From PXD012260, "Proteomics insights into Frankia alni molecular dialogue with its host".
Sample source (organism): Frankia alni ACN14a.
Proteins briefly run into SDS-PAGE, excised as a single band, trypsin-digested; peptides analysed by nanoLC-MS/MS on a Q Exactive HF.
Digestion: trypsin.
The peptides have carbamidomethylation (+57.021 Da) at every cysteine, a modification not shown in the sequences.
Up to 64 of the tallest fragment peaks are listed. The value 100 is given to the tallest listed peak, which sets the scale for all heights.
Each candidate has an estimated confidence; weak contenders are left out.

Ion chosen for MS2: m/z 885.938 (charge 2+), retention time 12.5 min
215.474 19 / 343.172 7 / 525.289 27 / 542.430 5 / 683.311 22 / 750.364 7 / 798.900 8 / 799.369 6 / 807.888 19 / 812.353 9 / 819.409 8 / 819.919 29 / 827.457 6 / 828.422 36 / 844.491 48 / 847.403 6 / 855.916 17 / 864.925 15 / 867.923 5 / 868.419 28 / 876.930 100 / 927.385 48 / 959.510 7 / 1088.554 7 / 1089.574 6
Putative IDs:
1. DARPAGDEDPYRRPR (confidence 0.90)
Modifications: none
Calculated monoisotopic mass: 1769.8557 Da
Bonds covered: 5 of 14
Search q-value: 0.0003
Protein's organism: Frankia alni
Measured neutral mass: 1769.861 Da
Order not fixed by the main ion series: A2-R3, P4-D7, P10-R15
Assigned peaks: 343.17 b3, 683.31 b7, 812.35 b8, 819.41 y14-18^2, 827.46 y6-17, 828.42 y14^2, 844.49 y6, 876.93 precursor-18^2, 927.39 b9, 959.51 y7, 1088.55 y8